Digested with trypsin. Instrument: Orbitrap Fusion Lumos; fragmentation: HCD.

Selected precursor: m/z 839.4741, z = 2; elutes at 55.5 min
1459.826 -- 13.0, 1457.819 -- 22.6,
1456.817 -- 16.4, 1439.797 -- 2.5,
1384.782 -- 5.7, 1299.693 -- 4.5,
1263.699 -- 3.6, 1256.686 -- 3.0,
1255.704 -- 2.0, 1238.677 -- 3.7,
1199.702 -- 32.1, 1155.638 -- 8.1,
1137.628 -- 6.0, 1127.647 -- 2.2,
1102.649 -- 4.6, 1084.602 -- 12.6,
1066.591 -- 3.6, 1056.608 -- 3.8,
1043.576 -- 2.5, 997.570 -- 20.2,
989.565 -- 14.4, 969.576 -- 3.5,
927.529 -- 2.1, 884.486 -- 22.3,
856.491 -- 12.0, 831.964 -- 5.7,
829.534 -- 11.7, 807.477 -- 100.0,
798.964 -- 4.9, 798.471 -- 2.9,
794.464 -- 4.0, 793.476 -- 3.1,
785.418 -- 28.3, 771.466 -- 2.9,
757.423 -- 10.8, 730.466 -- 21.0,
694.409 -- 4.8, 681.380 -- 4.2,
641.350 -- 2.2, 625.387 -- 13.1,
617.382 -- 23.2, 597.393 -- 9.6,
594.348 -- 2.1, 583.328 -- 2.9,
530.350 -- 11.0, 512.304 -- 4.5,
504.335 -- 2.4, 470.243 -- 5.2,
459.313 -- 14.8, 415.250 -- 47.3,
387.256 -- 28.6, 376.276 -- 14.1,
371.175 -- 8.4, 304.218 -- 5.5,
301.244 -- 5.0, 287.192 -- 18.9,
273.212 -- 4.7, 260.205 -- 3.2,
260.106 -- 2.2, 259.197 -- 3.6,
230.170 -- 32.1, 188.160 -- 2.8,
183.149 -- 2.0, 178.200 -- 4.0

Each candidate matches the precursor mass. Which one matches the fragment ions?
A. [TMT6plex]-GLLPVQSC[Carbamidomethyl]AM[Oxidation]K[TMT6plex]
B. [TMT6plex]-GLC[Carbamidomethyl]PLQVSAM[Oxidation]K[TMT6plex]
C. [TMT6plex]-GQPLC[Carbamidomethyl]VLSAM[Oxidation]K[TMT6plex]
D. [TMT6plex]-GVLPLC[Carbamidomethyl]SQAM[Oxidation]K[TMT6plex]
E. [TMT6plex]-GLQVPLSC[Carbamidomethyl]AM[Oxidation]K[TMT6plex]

[TMT6plex]-GQPLC[Carbamidomethyl]VLSAM[Oxidation]K[TMT6plex], option C. Looking at matched b and y ions, we get 5 for A, 7 for B, 14 for C, 5 for D and 5 for E.

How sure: 0.99
Annotation: 376.28 is y1, 594.35 is y3, 681.38 is y4, 794.46 is y5, 1263.70 is y9, 287.19 is b1, 415.25 is b2, 512.30 is b3, 625.39 is b4, 785.42 is b5, 884.49 is b6, 997.57 is b7, 1084.60 is b8, 1155.64 is b9, 459.31 is y2-CH4SO, 530.35 is y3-CH4SO, 617.38 is y4-CH4SO, 730.47 is y5-CH4SO, 829.53 is y6-CH4SO, 989.57 is y7-CH4SO, 1102.65 is y8-CH4SO, 1199.70 is y9-CH4SO, 1066.59 is b8-H2O, 1137.63 is b9-H2O, 1238.68 is b10-CH4SO, 259.20 is a1, 387.26 is a2, 597.39 is a4, 757.42 is a5, 856.49 is a6, 969.58 is a7, 1056.61 is a8, 1127.65 is a9, 807.48 is p-CH4SO²⁺, 371.18 is PLC[Carbamidomethyl] internal, 470.24 is PLC[Carbamidomethyl]V internal, 583.33 is PLC[Carbamidomethyl]VL internal, 230.17 is tag ion